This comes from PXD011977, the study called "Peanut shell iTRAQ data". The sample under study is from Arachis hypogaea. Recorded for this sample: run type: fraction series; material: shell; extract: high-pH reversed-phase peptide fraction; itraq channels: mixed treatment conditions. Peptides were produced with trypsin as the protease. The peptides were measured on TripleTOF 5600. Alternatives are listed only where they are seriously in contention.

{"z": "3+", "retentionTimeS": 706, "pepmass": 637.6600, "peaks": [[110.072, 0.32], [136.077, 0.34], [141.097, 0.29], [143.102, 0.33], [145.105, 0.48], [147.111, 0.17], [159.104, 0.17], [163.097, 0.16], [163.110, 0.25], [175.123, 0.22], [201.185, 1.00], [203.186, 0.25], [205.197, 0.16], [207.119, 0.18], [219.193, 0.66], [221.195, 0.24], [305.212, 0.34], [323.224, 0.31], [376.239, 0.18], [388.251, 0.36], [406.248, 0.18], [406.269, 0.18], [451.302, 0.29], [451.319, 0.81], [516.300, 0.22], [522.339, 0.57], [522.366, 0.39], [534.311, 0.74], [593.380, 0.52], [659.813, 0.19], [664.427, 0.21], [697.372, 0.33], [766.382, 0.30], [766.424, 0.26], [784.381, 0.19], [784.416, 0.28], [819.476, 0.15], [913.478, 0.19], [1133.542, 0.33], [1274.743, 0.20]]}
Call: (itraq8)-TQYSFSDNAAAK(itraq8)
Confidence: firm
Formula: C70[13C]14H131N21[15N]2O27 | Precursor mass error: -21.6 ppm | Explained intensity: 29% | Bonds covered: 6 of 11 | Neutral mass: 1909.958 Da | Order not fixed by the main ion series: T1-Q2, F5-D7
Ion assignments: 451.319 y1, 664.427 y4, 534.311 b2, 697.372 b3, 784.416 b4, 1133.542 b7, 516.300 b2-H2O, 913.478 b5-H2O, 136.077 imm(Y), 305.212 cleaved tag